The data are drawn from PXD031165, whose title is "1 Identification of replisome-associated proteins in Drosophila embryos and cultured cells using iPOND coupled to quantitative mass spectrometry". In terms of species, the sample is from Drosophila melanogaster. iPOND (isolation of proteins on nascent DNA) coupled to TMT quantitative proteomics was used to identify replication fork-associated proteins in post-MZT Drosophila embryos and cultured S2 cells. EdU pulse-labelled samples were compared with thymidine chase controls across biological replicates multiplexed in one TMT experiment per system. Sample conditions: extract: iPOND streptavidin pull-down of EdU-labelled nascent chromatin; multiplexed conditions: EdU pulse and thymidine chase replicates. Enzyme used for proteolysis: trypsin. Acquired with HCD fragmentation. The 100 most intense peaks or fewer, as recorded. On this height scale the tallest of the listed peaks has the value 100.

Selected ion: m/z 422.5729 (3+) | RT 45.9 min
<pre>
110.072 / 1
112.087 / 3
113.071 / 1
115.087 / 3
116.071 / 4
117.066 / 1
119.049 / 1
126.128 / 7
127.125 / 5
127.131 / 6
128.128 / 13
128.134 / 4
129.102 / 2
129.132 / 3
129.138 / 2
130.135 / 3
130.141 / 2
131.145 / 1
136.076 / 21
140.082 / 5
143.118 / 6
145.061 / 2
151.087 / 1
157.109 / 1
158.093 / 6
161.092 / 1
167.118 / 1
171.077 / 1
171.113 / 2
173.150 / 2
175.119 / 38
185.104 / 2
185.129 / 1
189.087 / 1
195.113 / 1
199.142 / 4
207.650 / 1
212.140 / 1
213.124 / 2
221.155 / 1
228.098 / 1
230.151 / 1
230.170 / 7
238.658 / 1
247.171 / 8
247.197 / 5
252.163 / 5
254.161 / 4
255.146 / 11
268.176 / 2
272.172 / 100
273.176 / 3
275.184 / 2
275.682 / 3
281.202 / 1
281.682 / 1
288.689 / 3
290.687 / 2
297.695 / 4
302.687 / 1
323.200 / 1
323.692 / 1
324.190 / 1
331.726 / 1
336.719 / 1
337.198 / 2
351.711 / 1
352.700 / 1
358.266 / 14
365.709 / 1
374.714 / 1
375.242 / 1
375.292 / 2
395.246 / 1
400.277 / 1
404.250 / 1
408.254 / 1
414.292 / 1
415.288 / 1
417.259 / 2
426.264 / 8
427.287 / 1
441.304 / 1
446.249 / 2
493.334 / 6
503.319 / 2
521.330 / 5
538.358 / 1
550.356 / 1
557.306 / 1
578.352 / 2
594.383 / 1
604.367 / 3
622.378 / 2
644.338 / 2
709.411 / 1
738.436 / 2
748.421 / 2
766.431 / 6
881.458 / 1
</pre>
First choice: [TMT6plex]-KYTSGLDPR
Estimated confidence: 65%
Next best: K[TMT6plex]YTSGLDPR (15%)
Measured neutral mass: 1264.697 Da
Peak labels, assuming the first: 112.087 immonium R-NH3; 117.066 internal SG-CO; 126.128 reporter; 127.125 reporter; 127.131 reporter; 128.128 reporter; 128.134 reporter; 129.132 reporter; 129.138 reporter; 130.135 reporter; 130.141 reporter; 131.145 reporter; 136.076 immonium Y; 143.118 internal GL-CO; 145.061 internal SG; 157.109 y1-H2O; 158.093 y1-NH3; 161.092 internal TS-CO; 171.077 internal TS-H2O; 171.113 internal GL; 175.119 y1; 189.087 internal TS; 230.170 cleaved tag; 252.163 b2-H2O²⁺; 254.161 y2-H2O; 255.146 y2-NH3; 272.172 y2; 273.176 y2 iso1; 302.687 b3-H2O²⁺; 358.266 b1; 374.714 b5-H2O²⁺; 493.334 a2; 503.319 b2-H2O; 521.330 b2; 557.306 y5; 594.383 a3; 604.367 b3-H2O; 622.378 b3; 644.338 y6; 709.411 b4; 738.436 a5; 748.421 b5-H2O; 766.431 b5